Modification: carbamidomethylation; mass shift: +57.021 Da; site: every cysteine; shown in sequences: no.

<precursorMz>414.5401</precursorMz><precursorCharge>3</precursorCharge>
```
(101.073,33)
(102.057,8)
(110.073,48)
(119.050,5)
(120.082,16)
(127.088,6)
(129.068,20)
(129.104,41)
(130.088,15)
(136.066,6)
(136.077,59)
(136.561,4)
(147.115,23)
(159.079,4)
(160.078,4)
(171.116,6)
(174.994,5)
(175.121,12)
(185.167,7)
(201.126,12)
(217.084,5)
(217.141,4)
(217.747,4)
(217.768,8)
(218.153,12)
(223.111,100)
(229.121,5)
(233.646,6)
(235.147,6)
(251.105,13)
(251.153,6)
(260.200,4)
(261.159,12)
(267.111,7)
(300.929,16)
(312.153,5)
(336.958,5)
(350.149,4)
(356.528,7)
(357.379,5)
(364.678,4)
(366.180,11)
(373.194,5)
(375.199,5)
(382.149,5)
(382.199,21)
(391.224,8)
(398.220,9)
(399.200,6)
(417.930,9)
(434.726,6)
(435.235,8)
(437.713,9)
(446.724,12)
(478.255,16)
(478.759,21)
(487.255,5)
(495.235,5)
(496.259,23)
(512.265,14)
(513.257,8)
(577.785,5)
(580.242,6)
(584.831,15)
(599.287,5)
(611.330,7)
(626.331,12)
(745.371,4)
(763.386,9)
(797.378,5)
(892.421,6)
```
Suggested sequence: SYVEHLN[+0.9840]HNK (0.75)
Observed mass: 1240.598 Da
Peak identities:
102.057 imm(E)
110.073 imm(H)
129.104 y1-H2O+
130.088 y1-NH3+
136.077 imm(Y)
147.115 y1+
201.126 int. VE-CO
223.111 a2+
229.121 int. VE
251.105 b2+
251.153 int. HL
261.159 y2+
267.111 int. EH
366.180 int. VEH
382.199 y6++
398.220 y3+
437.713 y7-H2O++
446.724 y7++
487.255 y8-H2O++
495.235 y4-H2O+
496.259 y8++
513.257 y4+
577.785 y9++
626.331 y5+
763.386 y6+
892.421 y7+

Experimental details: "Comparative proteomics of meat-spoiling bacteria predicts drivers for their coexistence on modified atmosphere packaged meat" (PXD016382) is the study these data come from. Experimental condition: material: bacterial cells; medium: meat simulation medium; time: exponential growth phase. Enzyme used for proteolysis: trypsin. The mass spectrometer used was Q Exactive HF-X, with HCD as the fragmentation method.